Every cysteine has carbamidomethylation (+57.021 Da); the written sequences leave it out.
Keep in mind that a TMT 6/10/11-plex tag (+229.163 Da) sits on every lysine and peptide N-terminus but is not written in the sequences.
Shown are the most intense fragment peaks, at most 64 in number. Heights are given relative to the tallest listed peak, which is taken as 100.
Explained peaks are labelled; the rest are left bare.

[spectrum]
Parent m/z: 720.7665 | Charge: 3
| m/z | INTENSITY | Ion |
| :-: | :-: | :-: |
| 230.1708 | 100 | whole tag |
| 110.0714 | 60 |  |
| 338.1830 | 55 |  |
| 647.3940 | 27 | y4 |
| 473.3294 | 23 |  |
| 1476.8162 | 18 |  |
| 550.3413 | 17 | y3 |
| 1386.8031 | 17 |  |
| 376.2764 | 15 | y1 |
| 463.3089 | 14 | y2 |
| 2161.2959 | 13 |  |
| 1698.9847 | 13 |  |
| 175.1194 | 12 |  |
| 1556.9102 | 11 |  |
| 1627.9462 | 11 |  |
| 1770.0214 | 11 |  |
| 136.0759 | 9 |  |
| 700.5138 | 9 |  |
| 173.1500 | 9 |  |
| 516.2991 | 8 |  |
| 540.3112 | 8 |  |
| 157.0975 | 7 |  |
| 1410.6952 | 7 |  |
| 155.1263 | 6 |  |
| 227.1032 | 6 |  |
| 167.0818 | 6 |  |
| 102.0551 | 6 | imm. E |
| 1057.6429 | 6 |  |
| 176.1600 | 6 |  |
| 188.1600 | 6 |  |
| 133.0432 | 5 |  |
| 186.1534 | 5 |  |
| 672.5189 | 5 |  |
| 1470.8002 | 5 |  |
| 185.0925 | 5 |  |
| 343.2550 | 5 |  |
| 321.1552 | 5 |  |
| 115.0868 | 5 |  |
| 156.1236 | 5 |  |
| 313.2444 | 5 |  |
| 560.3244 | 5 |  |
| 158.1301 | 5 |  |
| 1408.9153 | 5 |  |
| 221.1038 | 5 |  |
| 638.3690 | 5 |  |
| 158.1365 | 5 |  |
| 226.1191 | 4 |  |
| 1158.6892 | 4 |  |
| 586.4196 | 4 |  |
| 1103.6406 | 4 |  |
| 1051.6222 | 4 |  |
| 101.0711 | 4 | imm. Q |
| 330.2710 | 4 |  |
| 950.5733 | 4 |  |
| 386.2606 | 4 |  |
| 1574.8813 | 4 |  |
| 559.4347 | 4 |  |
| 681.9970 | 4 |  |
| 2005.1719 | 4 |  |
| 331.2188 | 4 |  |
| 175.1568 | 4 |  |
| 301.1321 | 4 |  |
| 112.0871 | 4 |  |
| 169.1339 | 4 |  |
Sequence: SLELIQNKEPSSK
How sure: 0.90
Elemental formula: C87[13C]12H169N20[15N]3O29 | Monoisotopic mass: 2159.2770 Da | Error: +0.3 ppm | Intensity explained: 27% | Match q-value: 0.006 | Protein match: Ubiquitin carboxyl-terminal hydrolase 49 (USP49, Q70CQ1) | Order taken from the database: S1-E9

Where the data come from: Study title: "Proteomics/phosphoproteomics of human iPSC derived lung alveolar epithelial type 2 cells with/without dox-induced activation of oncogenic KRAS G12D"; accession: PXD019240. Organism of origin: Homo sapiens. Sample details: strain: iPSC line with NKX2-1 GFP and SFTPC tdTomato reporters; material: iPSC-derived alveolar epithelial type 2 cells; genotype: doxycycline-inducible KRAS G12D in AAVS1; extract: phosphopeptide enrichment; tmt mix: doxycycline vs vehicle. The proteins underwent trypsin digestion. Measured on Q Exactive HF-X. Fragments with a clear isotope pattern were recalculated as singly charged ions.